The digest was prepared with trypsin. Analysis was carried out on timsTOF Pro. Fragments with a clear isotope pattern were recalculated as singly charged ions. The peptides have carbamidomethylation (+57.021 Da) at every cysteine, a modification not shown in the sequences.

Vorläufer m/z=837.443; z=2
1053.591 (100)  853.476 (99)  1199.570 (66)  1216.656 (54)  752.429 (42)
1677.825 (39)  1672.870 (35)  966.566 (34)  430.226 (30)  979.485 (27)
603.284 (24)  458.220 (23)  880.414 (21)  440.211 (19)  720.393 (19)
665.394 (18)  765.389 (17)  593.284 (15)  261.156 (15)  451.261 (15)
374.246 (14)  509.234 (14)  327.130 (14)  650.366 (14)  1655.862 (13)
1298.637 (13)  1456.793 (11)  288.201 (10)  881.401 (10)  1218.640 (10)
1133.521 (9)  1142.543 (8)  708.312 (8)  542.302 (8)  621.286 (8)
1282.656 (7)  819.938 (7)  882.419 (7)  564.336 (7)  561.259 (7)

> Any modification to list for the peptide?
None.

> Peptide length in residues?
Peptide length = 15 residues.

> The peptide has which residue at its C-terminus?
R (arginine).

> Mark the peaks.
{"y2 +LR": 288.201, "y3 +Y": 451.261, "y5 +TL": 665.394, "y6 +S": 752.429, "y7 +T": 853.476, "y8 +L": 966.566, "y9 +S": 1053.591, "y10 +Y": 1216.656, "b5": 458.220, "b6 +Y": 621.286, "b7 +S": 708.312, "b4-H2O": 327.130, "b5-H2O": 440.211, "b6-H2O": 603.284, "a5": 430.226}

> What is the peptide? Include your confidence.
EASGLYSLTSTLYLR
How sure: almost certain
Next best: none

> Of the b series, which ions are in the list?
b5, b6 and b7.

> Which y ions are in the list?
y2, y3, y5, y6, y7, y8, y9 and y10.

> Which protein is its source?
Basal cell adhesion molecule (Bcam, Q9R069), residues 204 to 218.

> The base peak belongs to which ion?
You are looking at y9 at m/z 1053.591, which corresponds to the last 9 residues (SLTSTLYLR), charge 1+.